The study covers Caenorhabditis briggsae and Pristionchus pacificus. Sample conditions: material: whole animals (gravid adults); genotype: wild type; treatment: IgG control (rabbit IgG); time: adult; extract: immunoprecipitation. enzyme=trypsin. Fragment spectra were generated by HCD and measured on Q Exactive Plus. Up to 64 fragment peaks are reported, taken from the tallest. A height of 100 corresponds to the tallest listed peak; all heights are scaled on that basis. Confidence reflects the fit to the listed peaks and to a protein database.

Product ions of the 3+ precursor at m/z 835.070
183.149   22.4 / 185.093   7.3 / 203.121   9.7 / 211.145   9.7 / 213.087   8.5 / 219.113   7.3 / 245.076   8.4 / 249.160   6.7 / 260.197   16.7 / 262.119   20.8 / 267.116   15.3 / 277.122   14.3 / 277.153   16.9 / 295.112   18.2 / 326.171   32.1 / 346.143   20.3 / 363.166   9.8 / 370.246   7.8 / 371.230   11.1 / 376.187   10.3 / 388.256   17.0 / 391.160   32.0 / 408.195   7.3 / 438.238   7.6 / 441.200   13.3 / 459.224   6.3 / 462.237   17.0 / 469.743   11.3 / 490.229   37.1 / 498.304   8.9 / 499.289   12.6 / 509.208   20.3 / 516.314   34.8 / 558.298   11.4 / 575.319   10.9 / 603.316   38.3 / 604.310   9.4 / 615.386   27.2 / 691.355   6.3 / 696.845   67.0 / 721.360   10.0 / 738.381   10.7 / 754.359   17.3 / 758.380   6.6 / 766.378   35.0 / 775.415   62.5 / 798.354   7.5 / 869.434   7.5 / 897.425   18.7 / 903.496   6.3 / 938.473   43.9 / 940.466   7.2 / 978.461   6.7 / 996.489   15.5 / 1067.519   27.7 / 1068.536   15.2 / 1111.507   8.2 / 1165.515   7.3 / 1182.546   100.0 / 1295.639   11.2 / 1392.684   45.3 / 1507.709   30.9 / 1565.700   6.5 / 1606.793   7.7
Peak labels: 183.149 (int PI-CO) | 185.093 (int DP-CO) | 211.145 (int PI) | 213.087 (int DP) | 245.076 (int DE) | 249.160 (int LY-CO) | 260.197 (y2) | 262.119 (b3) | 267.116 (int YM-CO) | 277.153 (int LY) | 295.112 (int YM) | 326.171 (int DPI) | 346.143 (int MVD) | 363.166 (a4) | 370.246 (y3-H2O) | 371.230 (y3-NH3) | 376.187 (int FEV) | 388.256 (y3) | 391.160 (b4) | 408.195 (int LYM) | 441.200 (int DPID) | 462.237 (a5) | 469.743 (y7^2) | 490.229 (b5) | 498.304 (y4-H2O) | 499.289 (y4-NH3) | 509.208 (int YMVD) | 516.314 (y4) | 575.319 (a6) | 603.316 (b6) | 615.386 (y5) | 696.845 (y11^2) | 738.381 (a7) | 754.359 (y12^2) | 758.380 (y6-NH3) | 766.378 (b7) | 775.415 (y6) | 897.425 (b8) | 938.473 (y7) | 996.489 (b9) | 1067.519 (y8) | 1111.507 (b10) | 1165.515 (y9-NH3) | 1182.546 (y9) | 1295.639 (y10) | 1392.684 (y11) | 1507.709 (y12) | 1606.793 (y13)
Candidates, best first: {"GGFEVLYMVDPIDEYC(cam)VQQLK": "99%"}
Modified residues: carbamidomethylation on C16
Theoretical neutral mass: 2502.1811 Da
Share of listed intensity explained: 88%
Backbone bonds with an ion: 17 of 20
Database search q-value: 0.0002
Protein: Heat shock protein 90 (WBGene00107635, A0A8R1YC69)
Taxon: Pristionchus pacificus
Precursor neutral mass: 2502.188 Da
Order not shown by the fragments: G1-F3, L20-K21